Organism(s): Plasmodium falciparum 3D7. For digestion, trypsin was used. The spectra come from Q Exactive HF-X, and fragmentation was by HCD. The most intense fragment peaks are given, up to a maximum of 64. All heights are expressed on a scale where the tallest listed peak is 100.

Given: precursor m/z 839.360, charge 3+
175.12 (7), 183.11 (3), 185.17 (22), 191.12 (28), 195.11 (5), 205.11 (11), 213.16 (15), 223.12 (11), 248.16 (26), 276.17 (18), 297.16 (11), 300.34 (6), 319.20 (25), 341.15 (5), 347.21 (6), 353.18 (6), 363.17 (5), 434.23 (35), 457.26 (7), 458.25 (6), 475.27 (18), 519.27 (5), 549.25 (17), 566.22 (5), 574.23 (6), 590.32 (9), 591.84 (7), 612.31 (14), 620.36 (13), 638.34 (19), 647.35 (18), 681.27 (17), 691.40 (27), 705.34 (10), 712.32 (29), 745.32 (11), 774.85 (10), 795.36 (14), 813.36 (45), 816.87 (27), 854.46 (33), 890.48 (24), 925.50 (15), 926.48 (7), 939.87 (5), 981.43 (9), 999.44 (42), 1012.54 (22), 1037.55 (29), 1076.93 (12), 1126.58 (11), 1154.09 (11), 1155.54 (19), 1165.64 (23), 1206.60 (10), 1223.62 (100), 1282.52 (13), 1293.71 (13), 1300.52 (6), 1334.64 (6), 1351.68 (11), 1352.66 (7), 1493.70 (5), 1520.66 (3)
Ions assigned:
248.16: y2 +TK
319.20: y3 +A
434.23: y4 +D
549.25: y5 +D
712.32: y6 +Y
813.36: y7 +T
999.44: y8 +W
1155.54: y10 +GV
939.87: y17(2+)
347.21: b3 +AFK
475.27: b4 +Q
574.23: b10(2+)
681.27: b12(2+) +VD
795.36: y7-18
981.43: y8-18
1076.93: y19-17(2+)
457.26: b4-18
458.25: b4-17
191.12: a2
363.17: internal-QYA
Leading candidate: AFKQYANDNGVDGVWTYDDATK with a calcium ion in place of two protons (+37.947 Da); the site is not settled (prob. 90%)
Taxon: Streptococcus sp.; Neutral mass: 2515.058 Da